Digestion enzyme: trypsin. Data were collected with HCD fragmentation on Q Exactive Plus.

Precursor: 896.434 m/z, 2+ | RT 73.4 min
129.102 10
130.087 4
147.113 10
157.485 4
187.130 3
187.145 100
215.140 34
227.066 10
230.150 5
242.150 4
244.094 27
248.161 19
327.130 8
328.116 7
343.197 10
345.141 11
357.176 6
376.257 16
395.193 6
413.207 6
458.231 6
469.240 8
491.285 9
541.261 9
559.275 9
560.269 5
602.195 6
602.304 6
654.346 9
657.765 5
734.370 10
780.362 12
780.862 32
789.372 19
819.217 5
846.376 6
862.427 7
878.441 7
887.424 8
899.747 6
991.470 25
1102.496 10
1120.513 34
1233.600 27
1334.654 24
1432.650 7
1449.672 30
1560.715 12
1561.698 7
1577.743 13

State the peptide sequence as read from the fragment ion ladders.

The 2+ precursor at m/z 896.434 corresponds to a neutral mass of 1790.853 Da.

Stepping through the y ions from the C-terminus, beginning from water plus a proton (19.018):
y1 147.113: +128.095 = K
y2 248.161: +101.048 = T
y3 376.257: +128.096 = K
y4 491.285: +115.028 = D
y6 734.370: +243.085 = a gap that could be D + Q, or E + N, or G + W
y7 862.427: +128.057 = Q
y8 991.470: +129.043 = E
y9 1120.513: +129.043 = E
y10 1233.600: +113.087 = L/I
y11 1334.654: +101.054 = T
y12 1449.672: +115.018 = D
y13 1577.743: +128.071 = Q
Difference between MH+ and the last y ion: 214.12 = a gap that could be L/I + T

Series: b; read from: N-terminus; start: a proton (1.007):
b2 215.140: +214.133 = a gap that could be L/I + T
b3 343.197: +128.057 = Q
b4 458.231: +115.034 = D
b5 559.275: +101.044 = T

That gives <214.133>QDTLEEQ<243.085>DKTK; these steps do not settle the rest. I and L are not distinguished.

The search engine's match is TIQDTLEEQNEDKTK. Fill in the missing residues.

The gap of 214.133 is TI, calculated 214.132.
The gap of 243.085 is NE, calculated 243.086.
Whole peptide: calculated 1790.853 Da, measured 1790.853.

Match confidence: 99%
Assigned peaks: 129.102 y1-H2O+; 130.087 y1-NH3+; 147.113 y1+; 187.145 a2+; 215.140 b2+; 230.150 y2-H2O+; 242.150 int IQ; 244.094 int QD; 248.161 y2+; 327.130 int QDT-H2O; 343.197 b3+; 345.141 int QDT; 357.176 int IQD; 376.257 y3+; 458.231 b4+; 491.285 y4+; 541.261 b5-H2O+; 559.275 b5+; 654.346 b6-H2O+; 734.370 y6+; 780.362 y13-H2O++; 780.862 y13-NH3++; 789.372 y13++; 862.427 y7+; 887.424 precursor-H2O++; 991.470 y8+; 1102.496 y9-H2O+; 1120.513 y9+; 1233.600 y10+; 1334.654 y11+; 1432.650 y12-NH3+; 1449.672 y12+; 1560.715 y13-NH3+; 1577.743 y13+